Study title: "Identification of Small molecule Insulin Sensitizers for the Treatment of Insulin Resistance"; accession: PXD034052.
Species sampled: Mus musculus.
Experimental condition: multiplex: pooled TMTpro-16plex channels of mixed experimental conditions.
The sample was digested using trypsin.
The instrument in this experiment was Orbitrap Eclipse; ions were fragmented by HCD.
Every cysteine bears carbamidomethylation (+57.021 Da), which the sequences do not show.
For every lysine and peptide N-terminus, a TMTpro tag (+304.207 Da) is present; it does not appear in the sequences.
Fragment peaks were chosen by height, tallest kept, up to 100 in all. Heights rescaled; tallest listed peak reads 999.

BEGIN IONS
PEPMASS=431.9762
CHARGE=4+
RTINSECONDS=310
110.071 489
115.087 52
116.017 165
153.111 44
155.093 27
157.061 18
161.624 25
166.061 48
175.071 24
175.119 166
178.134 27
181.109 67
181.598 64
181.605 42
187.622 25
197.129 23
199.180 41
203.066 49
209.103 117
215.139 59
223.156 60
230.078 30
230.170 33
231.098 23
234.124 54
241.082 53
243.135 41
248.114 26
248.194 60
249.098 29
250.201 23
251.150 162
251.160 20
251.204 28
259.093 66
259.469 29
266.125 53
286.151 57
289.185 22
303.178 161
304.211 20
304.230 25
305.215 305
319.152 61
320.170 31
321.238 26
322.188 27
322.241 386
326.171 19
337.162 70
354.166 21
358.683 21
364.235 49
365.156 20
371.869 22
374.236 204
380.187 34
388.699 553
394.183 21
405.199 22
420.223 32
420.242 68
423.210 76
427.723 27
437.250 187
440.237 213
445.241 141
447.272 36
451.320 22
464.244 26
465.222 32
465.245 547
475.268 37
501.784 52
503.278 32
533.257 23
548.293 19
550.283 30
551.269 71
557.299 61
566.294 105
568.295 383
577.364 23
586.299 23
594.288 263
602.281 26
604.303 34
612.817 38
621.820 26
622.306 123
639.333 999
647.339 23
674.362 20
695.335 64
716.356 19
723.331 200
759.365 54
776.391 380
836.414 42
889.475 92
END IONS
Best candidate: CEELLHAQHQR (99%)
PTMs: only the fixed ones
Calculated mass: 1723.8749 Da
Precursor error: +0.5 ppm
Bonds covered: 10 of 10
Organism: Mus musculus
Observed mass: 1723.876 Da
Order taken from the database: none
Peak identities: {"imm H": 110.071, "y1": 175.119, "int. HA-CO": 181.109, "int. HA": 209.103, "int. EL-CO": 215.139, "int. LH-CO": 223.156, "int. EE-CO": 231.098, "int. EE-H2O": 241.082, "int. EL": 243.135, "int. LH": 251.150, "int. EE": 259.093, "y6^3": 259.469, "int. QH": 266.125, "y2-NH3": 286.151, "y2": 303.178, "intact tag": 305.215, "y5^2": 320.170, "int. LHA": 322.188, "int. HAQ": 337.162, "int. LLH": 364.235, "y6-NH3^2": 380.187, "y6^2": 388.699, "int. QHQ": 394.183, "y3-NH3": 423.210, "prec-NH3^4": 427.723, "a1": 437.250, "y3": 440.237, "y7^2": 445.241, "int. AQHQ": 465.222, "b1": 465.245, "y8^2": 501.784, "y4-H2O": 550.283, "y4-NH3": 551.269, "y9-H2O^2": 557.299, "y4": 568.295, "b2": 594.288, "y10-H2O^2": 621.820, "y5-NH3": 622.306, "y5": 639.333, "a3": 695.335, "b3": 723.331, "y6-NH3": 759.365, "y6": 776.391, "b4": 836.414, "y7": 889.475}